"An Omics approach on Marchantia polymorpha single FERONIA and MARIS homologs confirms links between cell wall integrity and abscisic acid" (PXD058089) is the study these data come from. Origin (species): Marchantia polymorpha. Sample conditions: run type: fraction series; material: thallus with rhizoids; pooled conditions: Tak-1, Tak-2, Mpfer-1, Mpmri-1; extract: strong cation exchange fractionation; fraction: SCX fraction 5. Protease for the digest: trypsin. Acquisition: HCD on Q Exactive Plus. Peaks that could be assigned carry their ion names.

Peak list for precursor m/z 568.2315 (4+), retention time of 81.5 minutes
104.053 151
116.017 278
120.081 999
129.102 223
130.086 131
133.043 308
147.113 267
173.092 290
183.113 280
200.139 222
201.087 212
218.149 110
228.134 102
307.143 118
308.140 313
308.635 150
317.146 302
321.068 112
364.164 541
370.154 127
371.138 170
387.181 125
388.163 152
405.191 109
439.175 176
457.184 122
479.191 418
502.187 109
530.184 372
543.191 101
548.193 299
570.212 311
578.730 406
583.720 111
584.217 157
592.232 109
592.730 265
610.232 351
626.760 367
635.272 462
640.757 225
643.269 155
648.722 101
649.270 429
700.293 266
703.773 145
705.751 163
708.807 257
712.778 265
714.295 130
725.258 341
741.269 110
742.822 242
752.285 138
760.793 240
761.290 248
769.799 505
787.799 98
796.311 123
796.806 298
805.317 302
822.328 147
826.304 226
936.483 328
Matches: none found
Neutral mass: 2268.897 Da